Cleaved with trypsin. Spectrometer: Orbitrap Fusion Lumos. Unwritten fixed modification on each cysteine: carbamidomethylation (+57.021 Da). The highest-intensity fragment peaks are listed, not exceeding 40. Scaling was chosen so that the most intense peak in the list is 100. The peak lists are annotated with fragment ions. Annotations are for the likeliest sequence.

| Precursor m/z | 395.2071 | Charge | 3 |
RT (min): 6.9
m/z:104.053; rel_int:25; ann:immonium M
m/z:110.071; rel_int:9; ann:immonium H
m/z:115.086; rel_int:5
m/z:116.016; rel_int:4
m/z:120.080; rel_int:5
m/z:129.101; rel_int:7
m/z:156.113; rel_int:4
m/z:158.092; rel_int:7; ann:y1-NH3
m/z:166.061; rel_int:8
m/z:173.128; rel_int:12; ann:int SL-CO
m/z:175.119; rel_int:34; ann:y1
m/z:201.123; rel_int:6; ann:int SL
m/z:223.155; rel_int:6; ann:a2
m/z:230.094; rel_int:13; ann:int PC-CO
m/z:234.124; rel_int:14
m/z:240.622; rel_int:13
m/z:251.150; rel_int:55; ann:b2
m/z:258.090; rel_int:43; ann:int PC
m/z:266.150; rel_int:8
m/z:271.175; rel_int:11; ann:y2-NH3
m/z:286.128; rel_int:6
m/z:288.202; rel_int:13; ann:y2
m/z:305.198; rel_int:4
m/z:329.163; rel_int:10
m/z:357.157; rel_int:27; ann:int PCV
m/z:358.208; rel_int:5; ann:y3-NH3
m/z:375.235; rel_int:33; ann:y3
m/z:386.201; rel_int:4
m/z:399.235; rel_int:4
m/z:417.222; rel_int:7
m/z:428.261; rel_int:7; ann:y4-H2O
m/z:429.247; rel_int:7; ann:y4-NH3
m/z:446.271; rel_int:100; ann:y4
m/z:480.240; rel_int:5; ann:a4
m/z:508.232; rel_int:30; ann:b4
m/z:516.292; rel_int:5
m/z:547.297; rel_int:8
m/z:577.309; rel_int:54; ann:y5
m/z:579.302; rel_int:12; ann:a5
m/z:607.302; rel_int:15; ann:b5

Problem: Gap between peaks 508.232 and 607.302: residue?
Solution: Observed difference: 99.070. Matching residue: valine (V). Residue mass: 99.068.

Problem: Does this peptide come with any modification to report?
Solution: The answer is no.

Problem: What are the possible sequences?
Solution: LHPCVMASLR
P(correct): 99%
Competing matches: none in contention

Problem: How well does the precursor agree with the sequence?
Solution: A theoretical m/z of 395.2073 puts the error at -0.6 ppm.